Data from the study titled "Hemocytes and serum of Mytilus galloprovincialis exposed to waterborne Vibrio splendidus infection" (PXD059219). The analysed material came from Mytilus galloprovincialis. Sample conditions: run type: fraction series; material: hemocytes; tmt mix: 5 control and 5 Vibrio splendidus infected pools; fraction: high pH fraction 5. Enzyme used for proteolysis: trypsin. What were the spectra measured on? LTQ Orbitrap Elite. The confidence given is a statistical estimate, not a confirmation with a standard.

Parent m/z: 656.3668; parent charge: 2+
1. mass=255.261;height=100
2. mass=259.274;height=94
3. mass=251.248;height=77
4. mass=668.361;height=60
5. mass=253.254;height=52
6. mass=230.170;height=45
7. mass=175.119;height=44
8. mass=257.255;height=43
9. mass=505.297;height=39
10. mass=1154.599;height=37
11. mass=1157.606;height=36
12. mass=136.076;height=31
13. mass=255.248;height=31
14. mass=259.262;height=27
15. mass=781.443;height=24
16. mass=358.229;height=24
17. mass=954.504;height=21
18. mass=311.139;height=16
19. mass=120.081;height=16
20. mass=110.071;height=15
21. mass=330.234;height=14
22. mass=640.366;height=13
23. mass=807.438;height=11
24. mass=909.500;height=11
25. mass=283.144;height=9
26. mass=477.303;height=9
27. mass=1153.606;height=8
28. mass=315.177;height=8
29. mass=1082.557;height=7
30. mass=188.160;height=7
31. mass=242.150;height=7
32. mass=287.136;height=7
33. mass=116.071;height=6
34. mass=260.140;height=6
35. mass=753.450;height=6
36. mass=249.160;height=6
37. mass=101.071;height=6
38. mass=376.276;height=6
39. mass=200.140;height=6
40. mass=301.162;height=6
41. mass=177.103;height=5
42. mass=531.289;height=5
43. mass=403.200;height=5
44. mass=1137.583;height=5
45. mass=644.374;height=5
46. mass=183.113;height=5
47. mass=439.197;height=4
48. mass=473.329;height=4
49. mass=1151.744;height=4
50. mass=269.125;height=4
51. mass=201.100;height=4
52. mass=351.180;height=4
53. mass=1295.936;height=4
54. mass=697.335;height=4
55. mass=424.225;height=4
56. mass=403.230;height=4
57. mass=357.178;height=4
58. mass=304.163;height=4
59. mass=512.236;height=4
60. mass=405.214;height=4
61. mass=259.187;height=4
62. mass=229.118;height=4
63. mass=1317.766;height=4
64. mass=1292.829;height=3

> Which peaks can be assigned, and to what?
y1 +R = 175.119, y2 +E = 304.163, y3 +V = 403.230, y4 +Q = 531.289, y5 +I = 644.374, y6 +Y = 807.438, y7 +F = 954.504, b1 +(tmt)-Q = 358.229, b2 +F = 505.297, b3 +Y = 668.361, b4 +I = 781.443, b5 +Q = 909.500, y2-NH3 = 287.136, a1 = 330.234, a2 = 477.303, a3 = 640.366, a4 = 753.450, int. QVE = 357.178, int. YIQ = 405.214, int. FYI = 424.225, immonium Q = 101.071, immonium F = 120.081, immonium Y = 136.076, tag ion = 230.170

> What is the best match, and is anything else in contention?
(tmt)-QFYIQVER
Confidence in the match: firm, 99%

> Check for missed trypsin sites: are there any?
Zero.

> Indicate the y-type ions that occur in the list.
y1, y2, y3, y4, y5, y6 and y7.

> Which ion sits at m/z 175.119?
The signal at m/z 175.119 corresponds to y1, namely the last residue (R), charge 1+.